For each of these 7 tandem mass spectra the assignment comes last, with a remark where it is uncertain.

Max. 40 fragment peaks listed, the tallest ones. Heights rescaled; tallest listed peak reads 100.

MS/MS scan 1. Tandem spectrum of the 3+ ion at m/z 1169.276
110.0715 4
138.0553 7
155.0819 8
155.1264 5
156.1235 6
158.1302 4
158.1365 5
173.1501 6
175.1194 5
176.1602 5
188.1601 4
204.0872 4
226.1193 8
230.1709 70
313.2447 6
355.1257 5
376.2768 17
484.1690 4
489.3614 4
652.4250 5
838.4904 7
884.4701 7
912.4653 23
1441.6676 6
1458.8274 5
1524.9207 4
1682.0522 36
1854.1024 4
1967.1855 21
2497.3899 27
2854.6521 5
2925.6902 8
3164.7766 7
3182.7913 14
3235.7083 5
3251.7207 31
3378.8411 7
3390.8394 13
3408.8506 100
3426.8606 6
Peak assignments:
ion	m/z
y1+ +K(+229.16)	376.2768
y2+ +I	489.3614
y3+ +Y	652.4250
y5+ +GE	838.4904
y8+ +K(+229.16)K(+229.16)E	1682.0522
y10+ +GD	1854.1024
y11+ +L	1967.1855
y20-NH3+	3164.7766
b3-H3PO4+	355.1257
b4-H3PO4+	484.1690
b6-H3PO4+	912.4653
b11-H3PO4+	1441.6676
cleaved tag	230.1709
Best candidate: (+42.01)-S(+79.97)DQEAK(+229.16)PSTEDLGDK(+229.16)K(+229.16)EGEYIK(+229.16)
Confidence: 90%
Source protein: Small ubiquitin-related modifier 1 (SUMO1, P63165)
Organism: Homo sapiens
Neutral mass: 3504.806 Da
Residues whose order the peaks leave open: S1-D11, G13-D14, K15-E17, G18-E19

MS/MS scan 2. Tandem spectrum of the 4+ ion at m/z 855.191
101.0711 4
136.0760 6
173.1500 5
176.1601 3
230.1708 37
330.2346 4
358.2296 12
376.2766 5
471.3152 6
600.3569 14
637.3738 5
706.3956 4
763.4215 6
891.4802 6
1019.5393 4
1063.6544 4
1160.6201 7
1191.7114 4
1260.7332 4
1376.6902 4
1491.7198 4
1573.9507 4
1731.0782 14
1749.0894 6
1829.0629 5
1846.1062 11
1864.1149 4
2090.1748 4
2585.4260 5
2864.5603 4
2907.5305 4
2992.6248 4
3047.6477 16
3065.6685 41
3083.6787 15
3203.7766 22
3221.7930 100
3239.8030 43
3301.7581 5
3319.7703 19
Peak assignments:
ion	m/z
y1+ +K(+229.16)	376.2766
y4+ +SSS	637.3738
b1+ +(+229.16)-Q	358.2296
b2+ +L	471.3152
b3+ +E	600.3569
b4+ +Y	763.4215
b5+ +Q	891.4802
b6+ +Q	1019.5393
b9+ +LED	1376.6902
b10+ +D	1491.7198
y5-H3PO4+	706.3956
y6-H3PO4+	1063.6544
y7-H3PO4+	1191.7114
y10-H3PO4+	1829.0629
a1+	330.2346
imm(Q)	101.0711
imm(Y)	136.0760
cleaved tag	230.1708
Best candidate: (+229.16)-QLEYQQLEDDK(+229.16)LS(+79.97)QK(+229.16)S(+79.97)SSSK(+229.16)
Confidence: 90%
Source protein: Band 4.1-like protein 3 (EPB41L3, Q9Y2J2)
Organism: Homo sapiens
Neutral mass: 3416.735 Da
Residues whose order the peaks leave open: L7-D9, K11-S16

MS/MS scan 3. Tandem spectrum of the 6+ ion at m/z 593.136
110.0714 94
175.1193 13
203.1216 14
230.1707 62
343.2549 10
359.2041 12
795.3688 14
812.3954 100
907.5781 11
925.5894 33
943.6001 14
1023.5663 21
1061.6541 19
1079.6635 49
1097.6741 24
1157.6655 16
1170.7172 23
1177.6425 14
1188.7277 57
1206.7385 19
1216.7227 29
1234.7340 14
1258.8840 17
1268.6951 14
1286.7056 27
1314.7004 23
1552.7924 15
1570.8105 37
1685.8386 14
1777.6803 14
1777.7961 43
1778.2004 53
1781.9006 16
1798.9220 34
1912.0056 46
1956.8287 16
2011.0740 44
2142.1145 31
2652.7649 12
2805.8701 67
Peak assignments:
ion	m/z
y1+ +R	175.1193
y3+ +PS	359.2041
y6+ +HC(+57.02)R	812.3954
y11+	1570.8105
y12+ +D	1685.8386
y13+ +L	1798.9220
y14+ +I	1912.0056
y15+ +V	2011.0740
y16+ +M	2142.1145
b1+ +(+229.16)-I	343.2549
y6-NH3+	795.3688
y11-H2O+	1552.7924
y13-NH3+	1781.9006
b5-H3PO4+	1023.5663
b7-H3PO4+	1177.6425
b8-H3PO4+	1314.7004
imm(H)	110.0714
cleaved tag	230.1707
Best candidate: (+229.16)-IS(+79.97)SK(+229.16)S(+79.97)PGHMVILDQTK(+229.16)GDHC(+57.02)RPSR
Confidence: 50%
Not ruled out: (+229.16)-ISS(+79.97)K(+229.16)S(+79.97)PGHMVILDQTK(+229.16)GDHC(+57.02)RPSR (30%); (+229.16)-IS(+79.97)S(+79.97)K(+229.16)SPGHMVILDQTK(+229.16)GDHC(+57.02)RPSR (15%)
Source protein: SAFB-like transcription modulator (SLTM, Q9NWH9)
Organism: Homo sapiens
Neutral mass: 3552.772 Da

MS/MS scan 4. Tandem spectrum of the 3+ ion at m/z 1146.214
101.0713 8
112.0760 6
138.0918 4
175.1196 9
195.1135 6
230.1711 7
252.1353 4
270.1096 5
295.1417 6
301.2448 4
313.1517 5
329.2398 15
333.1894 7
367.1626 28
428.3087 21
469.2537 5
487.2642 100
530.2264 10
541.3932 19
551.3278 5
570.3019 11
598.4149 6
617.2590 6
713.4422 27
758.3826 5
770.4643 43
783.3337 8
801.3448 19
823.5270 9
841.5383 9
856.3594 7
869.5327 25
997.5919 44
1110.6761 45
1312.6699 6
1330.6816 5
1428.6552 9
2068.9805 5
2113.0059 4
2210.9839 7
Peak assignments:
ion	m/z
y1+ +R	175.1196
y3+ +GT	333.1894
y5+ +PG	487.2642
y8+ +STT(+79.97)	856.3594
y14+	1428.6552
b1+ +(+229.16)-V	329.2398
b2+ +V	428.3087
b3+ +L	541.3932
b4+ +G	598.4149
b5+ +D	713.4422
b6+ +G	770.4643
b7+ +V	869.5327
b8+ +Q	997.5919
b9+ +L	1110.6761
y5-H2O+	469.2537
y6-H3PO4+	570.3019
y8-H3PO4+	758.3826
y14-H3PO4+	1330.6816
a1+	301.2448
a7+	841.5383
PP internal	195.1135
PPG internal	252.1353
PGD internal	270.1096
PGGT internal	313.1517
PPGD internal	367.1626
PPGDY internal	530.2264
PPGDYS internal	617.2590
imm(Q)	101.0713
cleaved tag	230.1711
Best candidate: (+229.16)-VVLGDGVQLPPGDYSTT(+79.97)PGGTLFSTT(+79.97)PGGTR
Confidence: 50%
Not ruled out: (+229.16)-VVLGDGVQLPPGDYS(+79.97)TTPGGTLFSTT(+79.97)PGGTR (20%); (+229.16)-VVLGDGVQLPPGDY(+79.97)STTPGGTLFSTT(+79.97)PGGTR (15%); (+229.16)-VVLGDGVQLPPGDYST(+79.97)TPGGTLFSTT(+79.97)PGGTR (10%)
Source protein: Eukaryotic translation initiation factor 4E-binding protein 1 (EIF4EBP1, Q13541)
Organism: Homo sapiens
Neutral mass: 3435.620 Da

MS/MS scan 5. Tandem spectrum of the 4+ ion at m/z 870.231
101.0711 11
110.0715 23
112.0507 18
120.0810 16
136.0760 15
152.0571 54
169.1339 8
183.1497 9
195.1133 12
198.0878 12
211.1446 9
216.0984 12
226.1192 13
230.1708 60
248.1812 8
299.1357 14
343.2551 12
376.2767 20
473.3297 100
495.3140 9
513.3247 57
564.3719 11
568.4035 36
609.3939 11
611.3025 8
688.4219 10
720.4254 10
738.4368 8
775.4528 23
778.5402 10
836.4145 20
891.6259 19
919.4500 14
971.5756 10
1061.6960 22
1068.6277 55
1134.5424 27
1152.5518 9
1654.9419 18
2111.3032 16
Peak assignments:
ion	m/z
y1+ +K(+229.16)	376.2767
y2+ +P	473.3297
y4+ +SQ	688.4219
y5+ +S	775.4528
y7+ +PV	971.5756
y8+ +P	1068.6277
b1+ +(+229.16)-I	343.2551
b3+ +ST(+79.97)	611.3025
b5+ +PQ	836.4145
b8+ +TNT	1152.5518
b3-H3PO4+	513.3247
b5-H3PO4+	738.4368
b6-H2O+	919.4500
b8-H2O+	1134.5424
PI-CO internal	183.1497
PP internal	195.1133
TN-H2O internal	198.0878
PI internal	211.1446
TN internal	216.0984
PQ internal	226.1192
PIK(+229.16) internal	568.4035
PIK(+229.16)PL internal	778.5402
PIK(+229.16)PLI internal	891.6259
imm(Q)	101.0711
cleaved tag	230.1708
Best candidate: (+229.16)-IST(+79.97)PQTNTVPIK(+229.16)PLIST(+79.97)PPVSSQPK(+229.16)
Confidence: 35%
Not ruled out: (+229.16)-IST(+79.97)PQTNTVPIK(+229.16)PLIS(+79.97)TPPVSSQPK(+229.16) (25%); (+229.16)-IS(+79.97)TPQTNTVPIK(+229.16)PLIST(+79.97)PPVSSQPK(+229.16) (10%); (+229.16)-IS(+79.97)TPQTNTVPIK(+229.16)PLIS(+79.97)TPPVSSQPK(+229.16) (5%); anything else (25%)
Neutral mass: 3476.895 Da

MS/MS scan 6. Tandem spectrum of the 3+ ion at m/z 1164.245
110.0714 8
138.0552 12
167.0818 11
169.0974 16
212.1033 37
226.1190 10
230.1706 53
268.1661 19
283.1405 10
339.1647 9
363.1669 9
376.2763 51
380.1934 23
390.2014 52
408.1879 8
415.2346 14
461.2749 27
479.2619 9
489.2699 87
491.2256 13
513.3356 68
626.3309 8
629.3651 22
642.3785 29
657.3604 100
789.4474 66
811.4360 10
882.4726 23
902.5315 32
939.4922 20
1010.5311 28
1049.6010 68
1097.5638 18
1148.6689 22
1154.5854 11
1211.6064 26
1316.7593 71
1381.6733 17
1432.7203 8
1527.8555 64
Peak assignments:
ion	m/z
y1+ +K(+229.16)	376.2763
y2+ +H	513.3356
y3+ +E	642.3785
y4+ +F	789.4474
y5+ +I	902.5315
y6+ +F	1049.6010
y7+ +V	1148.6689
y9+ +PA	1316.7593
y11+ +PN	1527.8555
b1+ +(+229.16)-C(+57.02)	390.2014
b2+ +V	489.2699
b4+ +PA	657.3604
b6+ +PG	811.4360
b7+ +A	882.4726
b8+ +G	939.4922
b9+ +A	1010.5311
b10+ +S	1097.5638
b11+ +G	1154.5854
b12+ +G	1211.6064
b14-H3PO4+	1381.6733
a2+	461.2749
a4+	629.3651
PA internal	169.0974
PN internal	212.1033
QP internal	226.1190
VPA internal	268.1661
NPA internal	283.1405
PNPA internal	380.1934
PAVF internal	415.2346
PNPAV internal	479.2619
PNPAVF internal	626.3309
imm(H)	110.0714
cleaved tag	230.1706
Best candidate: (+229.16)-C(+57.02)VPAPGAGASGGTS(+79.97)PSATQPNPAVFIFEHK(+229.16)
Confidence: 70%
Not ruled out: (+229.16)-C(+57.02)VPAPGAGASGGTSPS(+79.97)ATQPNPAVFIFEHK(+229.16) (10%); (+229.16)-C(+57.02)VPAPGAGASGGTSPSAT(+79.97)QPNPAVFIFEHK(+229.16) (10%); (+229.16)-C(+57.02)VPAPGAGASGGT(+79.97)SPSATQPNPAVFIFEHK(+229.16) (10%)
Source protein: TBC1 domain family member 4 (TBC1D4, O60343)
Organism: Homo sapiens
Neutral mass: 3489.713 Da

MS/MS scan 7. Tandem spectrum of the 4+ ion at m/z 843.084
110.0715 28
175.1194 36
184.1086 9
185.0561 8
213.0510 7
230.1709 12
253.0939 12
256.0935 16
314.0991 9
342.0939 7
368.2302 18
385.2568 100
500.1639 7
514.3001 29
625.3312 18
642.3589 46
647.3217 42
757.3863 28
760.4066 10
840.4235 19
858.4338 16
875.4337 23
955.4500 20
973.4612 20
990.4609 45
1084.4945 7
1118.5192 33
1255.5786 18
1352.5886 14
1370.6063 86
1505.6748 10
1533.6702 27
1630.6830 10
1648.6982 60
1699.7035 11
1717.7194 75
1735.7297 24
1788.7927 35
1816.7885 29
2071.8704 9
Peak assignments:
ion	m/z
y1+ +R	175.1194
y3+ +PL	385.2568
y4+ +E	514.3001
y5+ +Q	642.3589
y6+ +D	757.3863
b4+	647.3217
b5+ +L	760.4066
b6+ +D	875.4337
b7+ +D	990.4609
b8+ +Q	1118.5192
b9+ +H	1255.5786
b10+ +D	1370.6063
b11+ +Y	1533.6702
b12+ +D	1648.6982
b13+ +S	1735.7297
y3-NH3+	368.2302
y5-NH3+	625.3312
y7-H3PO4+	840.4235
y8-H3PO4+	955.4500
y9-H3PO4+	1084.4945
b10-H2O+	1352.5886
b12-H2O+	1630.6830
b13-H2O+	1717.7194
b14-H2O+	1816.7885
a11+	1505.6748
HD internal	253.0939
imm(H)	110.0715
cleaved tag	230.1709
Best candidate: (+229.16)-SQSDLDDQHDYDSVAS(+79.97)DEDT(+79.97)DQEPLR
Confidence: 55%
Not ruled out: (+229.16)-SQSDLDDQHDYDS(+79.97)VAS(+79.97)DEDTDQEPLR (40%)
Source protein: ARF GTPase-activating protein GIT1 (GIT1, Q9Y2X7)
Organism: Homo sapiens
Neutral mass: 3368.307 Da

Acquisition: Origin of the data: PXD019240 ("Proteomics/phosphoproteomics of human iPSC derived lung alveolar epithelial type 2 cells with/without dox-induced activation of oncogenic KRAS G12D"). The material is from Homo sapiens. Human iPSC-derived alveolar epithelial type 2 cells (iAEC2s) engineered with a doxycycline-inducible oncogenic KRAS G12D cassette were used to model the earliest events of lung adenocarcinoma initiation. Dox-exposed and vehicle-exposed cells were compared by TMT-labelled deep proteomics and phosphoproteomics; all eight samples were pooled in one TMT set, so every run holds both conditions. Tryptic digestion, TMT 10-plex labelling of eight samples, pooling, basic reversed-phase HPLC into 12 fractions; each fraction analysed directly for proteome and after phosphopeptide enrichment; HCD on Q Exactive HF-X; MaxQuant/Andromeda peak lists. Cleavage enzyme: trypsin. Data acquired on Q Exactive HF-X. Fragment peaks have been charge-reduced to 1+ wherever their charge could be determined.